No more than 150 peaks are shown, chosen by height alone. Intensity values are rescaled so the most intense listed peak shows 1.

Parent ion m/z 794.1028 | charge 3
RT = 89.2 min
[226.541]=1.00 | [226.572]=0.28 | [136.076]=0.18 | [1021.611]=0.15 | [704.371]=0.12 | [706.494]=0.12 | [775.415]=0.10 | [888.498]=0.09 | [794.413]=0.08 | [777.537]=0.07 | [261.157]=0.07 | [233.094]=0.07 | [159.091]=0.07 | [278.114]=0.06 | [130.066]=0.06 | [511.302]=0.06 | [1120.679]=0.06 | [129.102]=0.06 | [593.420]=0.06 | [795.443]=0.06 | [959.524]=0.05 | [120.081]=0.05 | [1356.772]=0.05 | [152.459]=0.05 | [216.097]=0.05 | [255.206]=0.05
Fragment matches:
261.157: y2 +NK
704.371: y6
775.415: y7 +A
888.498: y8 +L
959.524: y9 +A
593.420: b5
706.494: b6 +I
777.537: b7 +A
1021.611: b9 +ED
511.302: b9 2+
1120.679: b10 +V
129.102: y1-H2O
Proposed peptide: RPLLIIAEDVDGEALAAC[Carbamidomethyl]LVNK [probable]
Modifications: carbamidomethylation on C18; Bond coverage: 10 of 21; Measured neutral mass: 2379.287 Da; Residues the ladder does not order: R1-I5, E8-D9, D11-E13, A17-V20, N21-K22

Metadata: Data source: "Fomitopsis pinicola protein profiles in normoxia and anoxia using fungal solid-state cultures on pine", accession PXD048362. The sample material stems from Fomitopsis pinicola. Proteolysis: trypsin. What were the spectra measured on? Orbitrap Exploris 480.